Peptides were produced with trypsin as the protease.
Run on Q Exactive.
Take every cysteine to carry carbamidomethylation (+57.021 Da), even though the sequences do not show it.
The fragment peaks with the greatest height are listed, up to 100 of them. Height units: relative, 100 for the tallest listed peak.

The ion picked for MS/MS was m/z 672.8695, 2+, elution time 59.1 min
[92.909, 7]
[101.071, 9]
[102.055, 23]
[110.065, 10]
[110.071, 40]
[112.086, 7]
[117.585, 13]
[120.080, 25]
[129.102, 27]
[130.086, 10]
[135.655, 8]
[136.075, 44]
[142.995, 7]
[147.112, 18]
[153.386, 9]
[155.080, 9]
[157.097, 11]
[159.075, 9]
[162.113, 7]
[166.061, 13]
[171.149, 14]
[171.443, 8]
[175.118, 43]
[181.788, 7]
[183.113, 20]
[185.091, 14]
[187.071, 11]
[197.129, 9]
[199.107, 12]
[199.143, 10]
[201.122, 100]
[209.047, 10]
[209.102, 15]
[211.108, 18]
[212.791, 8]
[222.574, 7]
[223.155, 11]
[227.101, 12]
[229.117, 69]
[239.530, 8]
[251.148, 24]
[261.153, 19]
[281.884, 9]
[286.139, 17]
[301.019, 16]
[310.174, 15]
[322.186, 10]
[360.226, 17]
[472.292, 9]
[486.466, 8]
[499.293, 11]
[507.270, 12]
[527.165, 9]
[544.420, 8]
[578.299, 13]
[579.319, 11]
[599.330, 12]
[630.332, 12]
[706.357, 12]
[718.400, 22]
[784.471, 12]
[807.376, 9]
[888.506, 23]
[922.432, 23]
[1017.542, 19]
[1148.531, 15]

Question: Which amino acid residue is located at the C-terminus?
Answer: Lysine (K).

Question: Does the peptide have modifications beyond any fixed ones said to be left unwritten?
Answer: No.

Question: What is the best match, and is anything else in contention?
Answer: EVVEGLASSIVNK
How sure: 99%

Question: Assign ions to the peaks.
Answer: a2 = 201.12 | b2 = 229.12 | y1-H2O = 129.10 | y9 = 888.51 | a1 = 102.06 | y7 = 718.40 | y10 = 1017.54 | y2 = 261.15 | y1 = 147.11 | b2-H2O = 211.11 | y3 = 360.23 | int. VEG = 286.14 | b3-H2O = 310.17 | y12-H2O++ = 599.33 | y6-NH3 = 630.33 | y1-NH3 = 130.09

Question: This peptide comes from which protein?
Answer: Glutamyl-tRNA reductase (hemA, A0A0K2GC53), residues 377 to 389.

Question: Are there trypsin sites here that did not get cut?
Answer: No missed cleavages.

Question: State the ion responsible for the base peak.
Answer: m/z 201.122 is identified as a2, representing the first 2 residues (EV), charge 1+, minus CO.